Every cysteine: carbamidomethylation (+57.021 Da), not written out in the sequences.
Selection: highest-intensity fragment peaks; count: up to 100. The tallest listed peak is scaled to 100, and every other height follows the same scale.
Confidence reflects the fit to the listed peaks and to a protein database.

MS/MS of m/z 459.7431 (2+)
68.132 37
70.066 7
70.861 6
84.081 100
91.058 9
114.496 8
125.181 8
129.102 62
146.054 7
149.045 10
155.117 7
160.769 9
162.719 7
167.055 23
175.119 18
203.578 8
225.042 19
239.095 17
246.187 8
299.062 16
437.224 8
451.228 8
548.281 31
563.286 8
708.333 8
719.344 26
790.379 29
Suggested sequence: KAGNPFER
Estimated probability: 0.99
Mods: none | Chemical formula: C40H63N13O12 | Monoisotopic mass: 917.4719 Da | Matched intensity: 43% | Bond coverage: 5 of 7 | Neutral mass: 917.472 Da | Stretches of unproven order: G3-N4, F6-E7
Assigned peaks: y_1 = 175.12, y_3 = 451.23, y_4 = 548.28, y_6 = 719.34, y_7 = 790.38, Imm-P = 70.07, Imm-K-NH3 = 84.08

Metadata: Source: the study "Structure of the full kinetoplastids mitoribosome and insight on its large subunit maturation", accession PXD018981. The study's record names Leishmania tarentolae and Trypanosoma cruzi cruzi. Protein digestion was performed with trypsin. Mass spectrometer: Q Exactive.